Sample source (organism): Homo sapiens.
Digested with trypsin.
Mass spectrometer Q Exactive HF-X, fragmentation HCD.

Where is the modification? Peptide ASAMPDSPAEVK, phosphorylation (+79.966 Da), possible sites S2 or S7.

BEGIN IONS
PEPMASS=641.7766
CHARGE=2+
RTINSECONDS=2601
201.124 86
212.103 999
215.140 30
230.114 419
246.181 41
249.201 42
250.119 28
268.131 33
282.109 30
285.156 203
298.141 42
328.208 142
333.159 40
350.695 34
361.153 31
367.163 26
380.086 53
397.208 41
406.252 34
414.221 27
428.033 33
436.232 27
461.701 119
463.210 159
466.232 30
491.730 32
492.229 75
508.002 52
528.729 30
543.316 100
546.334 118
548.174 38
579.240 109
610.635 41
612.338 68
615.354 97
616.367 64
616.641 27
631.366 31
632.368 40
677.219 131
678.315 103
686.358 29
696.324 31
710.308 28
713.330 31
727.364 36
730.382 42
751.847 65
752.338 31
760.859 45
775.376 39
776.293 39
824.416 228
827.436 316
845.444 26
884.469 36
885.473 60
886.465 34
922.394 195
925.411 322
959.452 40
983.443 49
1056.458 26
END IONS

Site assignment: S7 (ASAMPDS(ph)PAEVK). The assignment to S7 agrees with b3 at 230.114, y8²⁺ at 461.701 and y8 at 922.394, while the assignment to S2 does not.

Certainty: 99%
Annotated peaks:
212.103: b3-H2O
230.114: b3
246.181: y2
298.141: int(PAE)
333.159: a4
361.153: b4
380.086: int(PDS(ph))
397.208: int(PAEV)
461.701: y8²⁺
543.316: y5
548.174: int(PDS(ph)PA)
612.338: y6-H3PO4
677.219: int(PDS(ph)PAE)
710.308: y6
727.364: y7-H3PO4
824.416: y8-H3PO4
922.394: y8